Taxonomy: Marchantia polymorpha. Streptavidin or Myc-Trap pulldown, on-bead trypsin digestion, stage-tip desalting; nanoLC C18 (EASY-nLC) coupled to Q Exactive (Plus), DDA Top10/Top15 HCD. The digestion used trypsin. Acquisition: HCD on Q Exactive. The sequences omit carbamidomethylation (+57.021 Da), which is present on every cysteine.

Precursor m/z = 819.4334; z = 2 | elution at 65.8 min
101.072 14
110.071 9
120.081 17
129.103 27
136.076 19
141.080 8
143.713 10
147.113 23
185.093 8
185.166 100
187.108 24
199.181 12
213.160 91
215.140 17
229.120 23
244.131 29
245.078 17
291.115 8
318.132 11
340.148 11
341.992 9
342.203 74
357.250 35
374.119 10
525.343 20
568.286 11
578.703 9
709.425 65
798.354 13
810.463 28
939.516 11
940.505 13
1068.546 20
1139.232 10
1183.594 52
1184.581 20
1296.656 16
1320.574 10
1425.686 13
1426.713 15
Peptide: IVEIDEETPSPAPLK [almost certain]
Mods: none; Chemical formula: C73H120N16O26; Precursor mass error: -2.3 ppm; Cleavages seen: 10 of 14; Residues the ladder does not order: I1-V2, P9-S10, P11-A12, P13-L14
What each peak is: 185.166 a2, 213.160 b2, 342.203 b3, 709.425 y7, 1183.594 y11, 357.250 y3, 810.463 y8, 129.103 y1-H2O, 147.113 y1, 229.120 int. VE, 525.343 y5, 1068.546 y10, 245.078 int. DE, 1296.656 y12, 1425.686 y13, 939.516 y9, 374.119 int. DEE, 185.093 int. PS